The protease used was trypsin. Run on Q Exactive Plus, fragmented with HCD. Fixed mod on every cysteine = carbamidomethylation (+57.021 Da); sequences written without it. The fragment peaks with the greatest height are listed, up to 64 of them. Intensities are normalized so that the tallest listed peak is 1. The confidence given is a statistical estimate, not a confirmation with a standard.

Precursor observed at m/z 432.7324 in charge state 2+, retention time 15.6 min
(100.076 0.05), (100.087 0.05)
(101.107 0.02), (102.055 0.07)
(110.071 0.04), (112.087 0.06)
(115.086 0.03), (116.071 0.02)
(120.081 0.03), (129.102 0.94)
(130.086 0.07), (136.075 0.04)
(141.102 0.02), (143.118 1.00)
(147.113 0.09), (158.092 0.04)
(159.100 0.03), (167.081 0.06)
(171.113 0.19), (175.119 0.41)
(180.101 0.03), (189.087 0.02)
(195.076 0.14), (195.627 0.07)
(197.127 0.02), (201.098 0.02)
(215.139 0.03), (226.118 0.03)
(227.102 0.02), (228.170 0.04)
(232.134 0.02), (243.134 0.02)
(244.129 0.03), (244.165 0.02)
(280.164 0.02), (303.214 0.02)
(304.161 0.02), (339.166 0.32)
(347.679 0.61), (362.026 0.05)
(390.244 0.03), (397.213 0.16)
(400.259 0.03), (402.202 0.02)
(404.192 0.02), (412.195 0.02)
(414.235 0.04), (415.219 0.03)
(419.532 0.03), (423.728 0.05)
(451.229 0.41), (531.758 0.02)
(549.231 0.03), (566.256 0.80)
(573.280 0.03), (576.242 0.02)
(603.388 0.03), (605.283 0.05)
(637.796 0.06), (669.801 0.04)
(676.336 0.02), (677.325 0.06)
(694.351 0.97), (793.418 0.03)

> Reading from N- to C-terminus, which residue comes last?
R, arginine.

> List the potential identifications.
  AVKDFER, 99%

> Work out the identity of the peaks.
m/z 101.107: immonium K
m/z 102.055: immonium E
m/z 112.087: immonium R-NH3
m/z 120.081: immonium F
m/z 143.118: a(2)
m/z 158.092: y(1)-NH3
m/z 171.113: b(2)
m/z 175.119: y(1)
m/z 228.170: internal-VK
m/z 244.129: internal-KD
m/z 304.161: y(2)
m/z 339.166: y(5)-NH3^2
m/z 347.679: y(5)^2
m/z 397.213: y(6)^2
m/z 414.235: b(4)
m/z 423.728: precursor-H2O^2
m/z 451.229: y(3)
m/z 549.231: y(4)-NH3
m/z 566.256: y(4)
m/z 676.336: y(5)-H2O
m/z 677.325: y(5)-NH3
m/z 694.351: y(5)
m/z 793.418: y(6)

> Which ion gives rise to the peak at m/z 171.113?
mz=171.113; ion=b(2); description=the first 2 residues (AV), charge 1+